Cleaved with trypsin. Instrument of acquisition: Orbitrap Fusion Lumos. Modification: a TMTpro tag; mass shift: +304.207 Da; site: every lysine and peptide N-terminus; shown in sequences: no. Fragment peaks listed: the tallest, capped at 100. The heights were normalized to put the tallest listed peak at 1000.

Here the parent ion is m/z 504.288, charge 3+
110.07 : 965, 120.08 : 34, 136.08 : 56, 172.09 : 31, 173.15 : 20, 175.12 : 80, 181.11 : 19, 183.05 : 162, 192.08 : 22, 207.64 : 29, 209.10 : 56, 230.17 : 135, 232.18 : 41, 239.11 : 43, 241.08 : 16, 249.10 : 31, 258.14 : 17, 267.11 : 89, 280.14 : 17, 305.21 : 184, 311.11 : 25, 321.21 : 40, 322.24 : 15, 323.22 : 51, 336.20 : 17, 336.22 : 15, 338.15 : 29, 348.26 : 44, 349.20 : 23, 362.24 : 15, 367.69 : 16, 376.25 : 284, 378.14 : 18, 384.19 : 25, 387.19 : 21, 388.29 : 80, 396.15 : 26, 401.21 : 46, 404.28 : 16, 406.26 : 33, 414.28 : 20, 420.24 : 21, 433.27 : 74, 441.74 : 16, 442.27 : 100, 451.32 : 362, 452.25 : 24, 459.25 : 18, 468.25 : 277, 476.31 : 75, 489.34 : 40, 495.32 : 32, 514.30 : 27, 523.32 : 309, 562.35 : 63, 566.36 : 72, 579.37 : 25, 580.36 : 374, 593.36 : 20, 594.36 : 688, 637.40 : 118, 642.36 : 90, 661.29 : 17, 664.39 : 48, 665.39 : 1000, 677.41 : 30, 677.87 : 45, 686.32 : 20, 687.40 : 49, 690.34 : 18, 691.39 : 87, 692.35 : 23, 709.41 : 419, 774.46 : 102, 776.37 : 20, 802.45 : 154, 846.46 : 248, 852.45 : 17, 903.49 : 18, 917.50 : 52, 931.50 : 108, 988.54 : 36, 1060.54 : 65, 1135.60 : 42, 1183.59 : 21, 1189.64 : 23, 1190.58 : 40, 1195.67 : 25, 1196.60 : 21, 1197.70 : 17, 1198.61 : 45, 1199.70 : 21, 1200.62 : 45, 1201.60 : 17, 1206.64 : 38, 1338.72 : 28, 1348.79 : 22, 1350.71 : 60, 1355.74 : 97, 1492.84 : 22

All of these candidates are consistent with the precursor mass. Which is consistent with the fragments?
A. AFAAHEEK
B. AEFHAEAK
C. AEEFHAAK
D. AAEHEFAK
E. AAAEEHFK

Selected: A, AFAAHEEK.

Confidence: near certain
Fragment ions: b4 = 665.39, Imm-H = 110.07, b3 = 594.36, y3 = 709.41, y2 = 580.36, y1 = 451.32, b2 = 523.32, b1 = 376.25, y4 = 846.46, intact tag = 305.21, b5 = 802.45, a4 = 637.40, b6 = 931.50, a5 = 774.46, HE internal = 267.11, y3-H2O = 691.39, a3 = 566.36, b7 = 1060.54, y2-H2O = 562.35, AH internal = 209.10, y5 = 917.50, a1 = 348.26, HE-CO internal = 239.11, y7 = 1135.60, y6 = 988.54, Imm-F = 120.08, a2 = 495.32, HE-H2O internal = 249.10, AHE internal = 338.15, HEE internal = 396.15, AH-CO internal = 181.11, y5^2 = 459.25, a6 = 903.49, HEE-H2O internal = 378.14, AAH internal = 280.14